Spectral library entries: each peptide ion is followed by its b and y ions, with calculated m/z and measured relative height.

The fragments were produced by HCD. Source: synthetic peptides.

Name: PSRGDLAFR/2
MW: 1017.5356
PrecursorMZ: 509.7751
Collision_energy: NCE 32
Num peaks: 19
175.12 739 y1
185.09 80 b2
257.12 30 b5++
313.67 30 b6++
322.19 50 y2
341.19 130 b3
349.19 70 b7++
393.22 70 y3
398.21 10 b4
417.73 120 y7++
422.72 70 b8++
461.25 140 y8++
506.31 999 y4
513.24 839 b5
621.34 50 y5
626.33 120 b6
678.36 370 y6
697.36 559 b7
844.43 370 b8

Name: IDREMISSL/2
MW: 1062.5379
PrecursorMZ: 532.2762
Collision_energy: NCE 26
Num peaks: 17
132.10 340 y1
219.13 749 y2
229.12 20 b2
306.17 270 y3
323.15 30 b5++
379.70 30 b6++
385.22 20 b3
419.25 20 y4
423.21 60 b7++
466.73 70 b8++
514.26 260 b4
645.30 310 b5
758.39 999 b6
835.43 40 y7
845.42 799 b7
932.45 529 b8
950.46 90 y8

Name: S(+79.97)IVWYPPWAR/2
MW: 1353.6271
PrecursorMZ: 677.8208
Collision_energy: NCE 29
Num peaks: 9
175.12 60 y1
281.09 170 b2
313.67 80 y5++
380.16 380 b3
529.29 80 y4
626.34 999 y5
789.40 609 y6
975.48 689 y7
1074.55 130 y8